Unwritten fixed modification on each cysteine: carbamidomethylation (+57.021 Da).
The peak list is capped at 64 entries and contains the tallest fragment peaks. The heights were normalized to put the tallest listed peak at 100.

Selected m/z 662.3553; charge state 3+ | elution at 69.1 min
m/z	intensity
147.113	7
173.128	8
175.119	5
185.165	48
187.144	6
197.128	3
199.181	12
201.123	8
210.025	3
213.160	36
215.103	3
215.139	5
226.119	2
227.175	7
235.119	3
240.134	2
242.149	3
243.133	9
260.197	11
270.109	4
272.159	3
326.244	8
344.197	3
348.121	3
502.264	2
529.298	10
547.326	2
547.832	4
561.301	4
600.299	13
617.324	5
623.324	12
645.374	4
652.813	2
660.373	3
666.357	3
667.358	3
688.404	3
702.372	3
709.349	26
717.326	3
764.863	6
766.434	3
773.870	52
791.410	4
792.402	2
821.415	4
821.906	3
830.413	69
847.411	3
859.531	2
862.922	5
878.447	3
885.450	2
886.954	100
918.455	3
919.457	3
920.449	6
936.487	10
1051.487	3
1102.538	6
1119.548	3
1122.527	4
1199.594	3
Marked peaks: {"y5": 617.32, "y7": 847.41, "y8++": 502.26, "y10++": 623.32, "y12++": 709.35, "y13++": 773.87, "y14++": 830.41, "y15++": 886.95, "y16++": 936.49, "b2": 213.16, "b3": 326.24, "y2-H2O": 243.13, "y5-NH3": 600.30, "y13-H2O++": 764.86, "y14-NH3++": 821.91, "y15-NH3++": 878.45, "a2": 185.17, "internal-II-CO": 199.18, "internal-II": 227.18}
Candidate: LVIIEGDLERTEERAEL
Match probability: 99%
Mods: none
Molecular formula: C85H145N23O31
Error: -1.8 ppm
Residues whose order the peaks leave open: G6-D7, L8-E9, T11-E12, E13-L17

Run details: This sample is of Homo sapiens origin. Fragmentation was carried out by HCD.